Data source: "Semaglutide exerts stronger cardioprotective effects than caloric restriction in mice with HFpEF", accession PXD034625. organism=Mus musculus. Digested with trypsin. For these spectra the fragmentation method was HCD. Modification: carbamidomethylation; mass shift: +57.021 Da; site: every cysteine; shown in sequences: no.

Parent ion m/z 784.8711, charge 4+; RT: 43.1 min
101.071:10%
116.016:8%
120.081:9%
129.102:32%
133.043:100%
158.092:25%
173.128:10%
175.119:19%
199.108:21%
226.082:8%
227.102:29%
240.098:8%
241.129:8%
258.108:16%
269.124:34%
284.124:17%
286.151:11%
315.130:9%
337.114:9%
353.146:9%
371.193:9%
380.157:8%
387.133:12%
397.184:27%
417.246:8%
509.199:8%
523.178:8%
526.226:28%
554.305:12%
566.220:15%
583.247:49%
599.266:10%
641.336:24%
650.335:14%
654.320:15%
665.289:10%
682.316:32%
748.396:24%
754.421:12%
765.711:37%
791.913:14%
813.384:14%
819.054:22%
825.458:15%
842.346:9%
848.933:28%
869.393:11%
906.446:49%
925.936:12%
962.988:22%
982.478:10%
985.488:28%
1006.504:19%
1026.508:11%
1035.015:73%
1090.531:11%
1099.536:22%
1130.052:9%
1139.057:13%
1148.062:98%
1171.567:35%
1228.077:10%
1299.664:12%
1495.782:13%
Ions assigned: 175.119 = y1 +R, 417.246 = y3 +LE, 554.305 = y4 +H, 641.336 = y5 +S, 754.421 = y6 +L, 825.458 = y7 +A, 985.488 = y8 +C, 1171.567 = y9 +W, 1299.664 = y10 +K, 650.335 = y10(2+), 1495.782 = y12 +PV, 748.396 = y12(2+), 791.913 = y13(2+) +S, 848.933 = y14(2+) +N, 906.446 = y15(2+) +D, 962.988 = y16(2+) +I, 1006.504 = y17(2+) +S, 1035.015 = y18(2+) +G, 1099.536 = y19(2+) +E, 1148.062 = y20(2+) +P, 765.711 = y20(3+), 1228.077 = y21(2+) +C, 819.054 = y21(3+), 269.124 = b2 +[+26.0157]-NQ, 397.184 = b3 +Q, 526.226 = b4 +E, 583.247 = b5 +G, 682.316 = b6 +V, 842.346 = b7 +C, 158.092 = y1-NH3, 286.151 = y2-H2O, 1026.508 = y18-NH3(2+), 1090.531 = y19-H2O(2+), 1139.057 = y20-H2O(2+), 380.157 = b3-NH3, 509.199 = b4-NH3, 566.220 = b5-NH3, 665.289 = b6-NH3, 241.129 = a2, 654.320 = a6, 199.108 = PE-CO internal, 227.102 = PE internal, 240.098 = QE-H2O internal, 258.108 = QE internal, 284.124 = PEG internal, 315.130 = QEG internal, 387.133 = CPE internal, 599.266 = PEGSID internal, 101.071 = Imm-Q, 133.043 = Imm-C(cam)
Proposed sequence: [+26.0157]-NQQEGVCPEGSIDNSPVKWCALSHLER, probability 0.85
Mass error: +1.6 ppm | Share of listed intensity explained: 88% | Source protein: Serotransferrin (Tf, Q921I1) | Location: 344-370 | Organism: Mus musculus | Precursor neutral mass: 3135.455 Da | Stretches of unproven order: N1-Q2, P16-V17, L25-E26